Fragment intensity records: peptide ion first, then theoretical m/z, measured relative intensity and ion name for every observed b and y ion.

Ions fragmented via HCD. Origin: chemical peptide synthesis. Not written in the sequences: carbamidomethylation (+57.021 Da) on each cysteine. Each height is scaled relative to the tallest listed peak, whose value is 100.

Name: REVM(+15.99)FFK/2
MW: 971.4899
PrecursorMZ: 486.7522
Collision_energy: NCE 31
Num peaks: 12
147.113 88 y1
266.631 51 b4++
286.151 5 b2
294.181 52 y2
340.165 2 b5++
385.219 28 b3
441.250 18 y3
532.255 90 b4
679.323 100 b5
687.353 3 y5
816.396 3 y6
826.392 38 b6

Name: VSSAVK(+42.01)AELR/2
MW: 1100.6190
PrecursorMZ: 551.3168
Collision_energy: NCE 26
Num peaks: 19
175.119 11 y1
187.108 34 b2
274.140 3 b3
288.203 18 y2
329.698 2 y5++
345.177 27 b4
379.232 20 y6++
414.751 14 y7++
417.246 15 y3
444.245 9 b5
458.267 30 y8++
488.283 50 y4
501.783 12 y9++
614.351 4 b6
658.388 100 y5
757.457 75 y6
828.494 38 y7
915.526 82 y8
1002.558 44 y9

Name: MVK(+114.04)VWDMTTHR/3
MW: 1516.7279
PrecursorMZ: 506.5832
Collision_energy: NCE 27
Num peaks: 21
175.119 18 y1
231.116 25 b2
257.640 7 y4++
312.178 12 y2
323.160 15 y5++
380.674 10 y6++
413.226 32 y3
437.218 10 b6++
473.254 17 b3
473.714 12 y7++
514.273 75 y4
523.248 16 y8++
572.322 17 b4
644.317 100 y9++
645.314 64 y5
693.851 42 y10++
758.402 6 b5
760.341 43 y6
873.429 18 b6
946.420 33 y7
1045.488 9 y8

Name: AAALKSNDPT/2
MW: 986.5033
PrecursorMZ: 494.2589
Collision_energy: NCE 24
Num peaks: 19
120.066 5 y1
143.081 49 b2
214.119 34 b3
217.118 96 y2
327.203 14 b4
332.145 8 y3
386.203 8 b8++
423.222 16 y8++
434.730 10 b9++
455.298 3 b5
458.740 5 y9++
533.220 4 y5
542.330 1 b6
656.373 7 b7
661.315 34 y6
771.400 100 b8
774.399 25 y7
845.436 60 y8
916.473 3 y9

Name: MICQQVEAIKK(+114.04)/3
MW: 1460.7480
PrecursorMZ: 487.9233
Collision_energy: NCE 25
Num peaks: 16
245.132 28 b2
261.156 18 y1
287.190 8 y4++
389.251 26 y2
405.162 15 b3
502.335 25 y3
533.221 19 b4
573.372 65 y4
601.307 14 b10++
609.319 72 y9++
661.280 84 b5
665.861 22 y10++
702.414 100 y5
760.348 33 b6
801.483 20 y6
929.541 9 y7

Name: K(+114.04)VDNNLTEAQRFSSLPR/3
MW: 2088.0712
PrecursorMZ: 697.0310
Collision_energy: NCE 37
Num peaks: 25
175.119 14 y1
272.172 11 y2
342.214 4 b2
385.256 2 y3
431.748 2 y7++
457.241 3 b3
472.288 4 y4
495.778 3 y8++
531.296 19 y9++
559.320 6 y5
571.283 1 b4
595.817 9 y10++
646.341 23 y11++
685.326 2 b5
702.883 19 y12++
706.388 9 y6
759.905 21 y13++
798.410 2 b6
809.403 1 b13++
816.926 56 y14++
852.919 2 b14++
874.440 100 y15++
909.461 2 b15++
923.974 42 y16++
1061.585 1 y9

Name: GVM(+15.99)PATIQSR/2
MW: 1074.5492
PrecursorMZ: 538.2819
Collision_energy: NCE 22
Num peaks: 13
157.097 7 b2
262.151 1 y2
304.133 48 b3
386.719 3 y7++
390.210 2 y3
460.237 78 y8++
472.222 2 b5
503.294 3 y4
573.270 1 b6
604.341 5 y5
675.378 2 y6
772.431 100 y7
919.467 5 y8

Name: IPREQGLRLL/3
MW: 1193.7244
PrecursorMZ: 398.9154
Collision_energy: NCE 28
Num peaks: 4
492.801 3 y8++
532.322 1 b9++
541.327 100 y9++
571.393 2 y5